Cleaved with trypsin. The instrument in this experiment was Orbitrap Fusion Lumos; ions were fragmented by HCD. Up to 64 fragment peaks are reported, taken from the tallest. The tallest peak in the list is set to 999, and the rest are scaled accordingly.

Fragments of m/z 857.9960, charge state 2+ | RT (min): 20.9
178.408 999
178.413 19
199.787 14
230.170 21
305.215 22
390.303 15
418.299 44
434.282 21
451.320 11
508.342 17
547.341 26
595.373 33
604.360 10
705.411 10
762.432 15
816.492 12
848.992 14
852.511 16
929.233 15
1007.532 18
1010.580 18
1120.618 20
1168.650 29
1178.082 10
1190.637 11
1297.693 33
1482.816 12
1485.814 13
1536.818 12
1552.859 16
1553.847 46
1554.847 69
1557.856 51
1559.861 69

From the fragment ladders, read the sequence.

The precursor sits at m/z 857.9960 with charge 2+, so the neutral mass is 1713.977 Da.

The y-ion series, read from the C-terminus, with a start of 19.018 (water plus a proton):
y1 451.320: +432.302 = K(+304.21)
y2 508.342: +57.022 = G
y3 595.373: +87.031 = S
y ion 852.511: +257.138 = a gap that may be R + T (this step gives no order)
y ion 1010.580: +158.069 = a gap that may be A + S, or G + T (this step gives no order)
y ion 1168.650: +158.070 = a gap that may be A + S, or G + T (this step gives no order)
y ion 1297.693: +129.043 = E
MH+ - last y ion: 417.29 = L/I with the terminal +304.21

b-ion ladder, read starting at the N-terminus, from a single proton (1.007):
b1 418.299: +417.292 = L/I with the terminal +304.21
b2 547.341: +129.042 = E
b3 604.360: +57.019 = G
b4 705.411: +101.051 = T
b5 762.432: +57.021 = G
b ion 1007.532: +245.100 = a gap that may be M + N (this step gives no order)
b ion 1120.618: +113.086 = L/I
(MH+ - H2O) less the final b ion: 576.36 = unidentified residues

From b 762.432, y 852.511 and the neutral mass: 101.05 = T
From b 1007.532, y 852.511 and the neutral mass: 144.05 = a gap that may be G + S (this step gives no order)

Reading, N- to C-terminus: (tmtpro)-LEGTGT(144.05 Da)LSGK(tmtpro) (unresolved stretches are given as masses). L stands for leucine or isoleucine, which have the same mass.

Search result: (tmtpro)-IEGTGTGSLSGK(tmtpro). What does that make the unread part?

GS accounts for the 144.05 gap (calc. 144.053).
Peptide mass: 1713.976 Da (calculated).

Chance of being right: 0.99
Matched peaks: b1 (418.299), y11 (1297.693), y3 (595.373), y10 (1168.650), b2 (547.341), intact tag (305.215), b9 (1120.618), b8 (1007.532), y8 (1010.580), y2 (508.342), y6 (852.511), b5 (762.432), a1 (390.303), prec-H2O++ (848.992), y1 (451.320), b4 (705.411), b3 (604.360)